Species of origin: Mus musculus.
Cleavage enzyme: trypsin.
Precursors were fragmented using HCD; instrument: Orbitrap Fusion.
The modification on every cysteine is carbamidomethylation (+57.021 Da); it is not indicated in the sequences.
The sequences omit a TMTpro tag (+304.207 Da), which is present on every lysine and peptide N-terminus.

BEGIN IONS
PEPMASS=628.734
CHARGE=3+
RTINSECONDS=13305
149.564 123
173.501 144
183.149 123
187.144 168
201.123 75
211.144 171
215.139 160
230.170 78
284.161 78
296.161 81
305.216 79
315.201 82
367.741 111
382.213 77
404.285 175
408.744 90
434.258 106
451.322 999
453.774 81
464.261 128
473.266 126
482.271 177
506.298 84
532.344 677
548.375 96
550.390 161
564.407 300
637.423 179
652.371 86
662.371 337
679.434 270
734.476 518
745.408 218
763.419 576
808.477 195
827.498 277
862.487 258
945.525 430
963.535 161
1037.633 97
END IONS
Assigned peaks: y1 +K = 451.322, y2 +V = 550.390, y3 +S = 637.423, y4 +P = 734.476, y4 2+ = 367.741, b1 +V = 404.285, b2 +Q = 532.344, b5 +PPT = 827.498, b7 +PL = 1037.633, internal PSV = 284.161, internal PPT = 296.161, internal PPTPL = 506.298, cleaved tag = 305.216
Best match: VQPPTPLLPSVK
Conf.: 0.99
Elemental formula: C76[13C]14H152N16[15N]4O22
Bond coverage: 8 of 11
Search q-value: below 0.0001
Taxon: Mus musculus
Observed mass: 1883.180 Da
Stretches of unproven order: P3-T5, P6-L7
Probably co-isolated: ELDTVTLEDIK/3 at m/z 628.70, with y2 = 564.407, b3 = 662.371, y3 = 679.434, b4 = 763.419, y4 = 808.477, b5 = 862.487, b6 = 963.535